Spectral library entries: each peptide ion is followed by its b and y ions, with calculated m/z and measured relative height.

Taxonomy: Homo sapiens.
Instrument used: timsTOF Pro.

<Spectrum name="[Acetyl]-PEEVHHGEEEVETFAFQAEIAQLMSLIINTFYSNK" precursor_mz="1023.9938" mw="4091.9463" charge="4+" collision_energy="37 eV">
<productMz>348.188 511.251 606.835 658.320 715.871 722.305 759.367 873.410 881.881 955.416 986.494 1028.543 1099.578 1176.027</productMz>
<I>0.648 0.629 0.420 0.284 0.525 0.691 0.290 0.636 0.710 1.000 0.512 0.586 0.148 0.895</I>
<ion>"y3" "y4" "y10++" "y5" "y12++" "b12++" "y6" "y7" "b15++" "b16++" "y8" "y18++" "y9" "b20++"</ion>
</Spectrum>

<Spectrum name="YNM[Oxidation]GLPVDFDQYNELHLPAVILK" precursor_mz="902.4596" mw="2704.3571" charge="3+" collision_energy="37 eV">
<productMz>278.114 425.149 482.170 595.254 640.439 753.523 791.376 826.954 890.582 906.403 958.002 1056.062 1141.115 1167.049 1214.633</productMz>
<I>0.944 0.808 0.397 0.534 0.640 0.391 0.472 0.584 0.671 0.298 0.242 1.000 0.410 0.366 0.652</I>
<ion>"b2" "b3" "b4" "b5" "y6" "y7" "b7" "y14++" "y8" "b8" "y16++" "y18++" "y20++" "b20++" "y21++"</ion>
</Spectrum>

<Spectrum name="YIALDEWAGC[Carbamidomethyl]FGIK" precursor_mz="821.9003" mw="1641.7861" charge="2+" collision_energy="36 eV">
<productMz>260.197 277.155 348.192 464.287 576.303 624.317 681.339 705.345 752.376 938.455 962.462 1067.498 1182.525 1295.609 1366.646</productMz>
<I>0.540 0.737 0.744 0.197 0.191 0.454 1.000 0.349 0.335 0.467 0.362 0.237 0.270 0.434 0.184</I>
<ion>"y2" "b2" "b3" "y4" "b5" "y5" "y6" "b6" "y7" "y8" "b8" "y9" "y10" "y11" "y12"</ion>
</Spectrum>

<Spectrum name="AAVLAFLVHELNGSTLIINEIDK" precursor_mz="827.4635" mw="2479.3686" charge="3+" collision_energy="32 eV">
<productMz>573.324 618.309 668.375 731.393 844.477 957.562 1051.594 1164.678</productMz>
<I>0.634 1.000 0.940 0.852 0.426 0.228 0.564 0.446</I>
<ion>"y10++" "y5" "b13++" "y6" "y7" "y8" "b10" "b11"</ion>
</Spectrum>

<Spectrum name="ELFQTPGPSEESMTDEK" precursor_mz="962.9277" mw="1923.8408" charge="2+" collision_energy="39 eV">
<productMz>243.134 390.202 492.230 518.261 619.309 623.271 839.345 1152.473 1306.547 1535.653</productMz>
<I>1.000 0.936 0.828 0.634 0.624 0.742 0.839 0.559 0.645 0.559</I>
<ion>"b2" "b3" "y4" "b4" "b5" "y5" "y7" "y10" "y12" "y14"</ion>
</Spectrum>

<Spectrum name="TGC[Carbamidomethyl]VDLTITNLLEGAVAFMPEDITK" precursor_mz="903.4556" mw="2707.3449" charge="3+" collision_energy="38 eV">
<productMz>533.202 702.367 747.334 833.407 980.476</productMz>
<I>0.763 1.000 0.619 0.361 0.660</I>
<ion>"b5" "y6" "b7" "y7" "y8"</ion>
</Spectrum>

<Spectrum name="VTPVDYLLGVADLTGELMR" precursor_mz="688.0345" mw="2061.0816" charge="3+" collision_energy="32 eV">
<productMz>201.123 419.243 548.286 605.308 675.335 694.384 706.355 788.419 819.439 934.466 958.524 1005.503 1057.593 1161.593</productMz>
<I>0.270 0.490 0.309 0.515 0.392 0.147 1.000 0.353 0.392 0.328 0.299 0.049 0.167 0.113</I>
<ion>"b2" "y3" "y4" "y5" "b6" "y13++" "y6" "b7" "y7" "y8" "b9" "y9" "b10" "y11"</ion>
</Spectrum>

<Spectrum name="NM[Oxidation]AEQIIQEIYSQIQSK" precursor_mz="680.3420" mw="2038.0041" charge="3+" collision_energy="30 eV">
<productMz>234.145 262.086 333.123 362.203 427.224 462.165 475.287 483.766 548.288 590.224 603.346 612.317 668.859 690.378 703.308 816.392 853.441 853.952 944.451 966.525 1073.493 1095.568 1186.577 1223.627</productMz>
<I>0.147 0.244 0.183 0.458 0.407 0.314 0.262 0.135 0.022 0.616 0.165 0.479 0.259 0.426 1.000 0.251 0.278 0.070 0.156 0.720 0.404 0.083 0.048 0.176</I>
<ion>"y2" "b2" "b3" "y3" "y7++" "b4" "y4" "y8++" "y9++" "b5" "y5" "y10++" "y11++" "y6" "b6" "b7" "y7" "y14++" "b8" "y8" "b9" "y9" "b10" "y10"</ion>
</Spectrum>